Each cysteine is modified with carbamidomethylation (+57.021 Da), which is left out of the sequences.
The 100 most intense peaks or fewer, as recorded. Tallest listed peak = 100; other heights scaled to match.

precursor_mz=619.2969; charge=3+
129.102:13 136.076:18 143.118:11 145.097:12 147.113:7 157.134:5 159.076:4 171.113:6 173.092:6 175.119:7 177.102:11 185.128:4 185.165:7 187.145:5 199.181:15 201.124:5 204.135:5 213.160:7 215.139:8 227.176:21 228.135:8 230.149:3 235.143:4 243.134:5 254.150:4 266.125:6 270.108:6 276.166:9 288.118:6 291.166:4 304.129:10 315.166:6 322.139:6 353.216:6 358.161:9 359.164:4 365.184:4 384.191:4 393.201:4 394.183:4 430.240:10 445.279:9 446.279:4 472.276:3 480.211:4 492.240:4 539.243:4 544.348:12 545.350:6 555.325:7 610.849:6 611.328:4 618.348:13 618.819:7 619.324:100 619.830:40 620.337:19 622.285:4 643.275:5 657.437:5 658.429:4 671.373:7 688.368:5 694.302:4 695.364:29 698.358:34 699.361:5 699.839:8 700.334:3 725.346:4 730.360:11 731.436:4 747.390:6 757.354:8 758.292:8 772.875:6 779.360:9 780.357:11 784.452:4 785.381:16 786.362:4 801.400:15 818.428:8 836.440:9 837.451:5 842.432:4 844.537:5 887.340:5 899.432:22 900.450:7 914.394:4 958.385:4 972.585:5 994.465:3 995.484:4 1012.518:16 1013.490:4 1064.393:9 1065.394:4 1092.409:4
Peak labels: 129.102 y1-H2O; 136.076 immonium Y; 147.113 y1; 230.149 b2; 322.139 y5 2+; 365.184 y3; 480.211 y4; 643.275 y5; 671.373 b6; 694.302 y6-CH4SO; 758.292 y6; 772.875 b14-H2O 2+; 784.452 b7; 887.340 y7; 958.385 y8
Shortlist: {"TKLQEAINAEDYDAM[Oxidation]K": "90%"}
PTMs: oxidation on M15 | Elemental formula: C78H126N20O30S | Precursor error: +1.0 ppm | Explained intensity: 11% | Cleavages seen: 10 of 15 | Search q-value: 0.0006 | Neutral mass: 1854.869 Da | Residues the ladder does not order: T1-K2, L3-A6, A14-M15

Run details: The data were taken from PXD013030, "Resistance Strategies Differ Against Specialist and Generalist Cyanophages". Conditions of this sample: organism: Synechococcus; treatment: cyanophage infection. Digestion protease: trypsin. Instrument used: Q Exactive. Fragmentation used: HCD.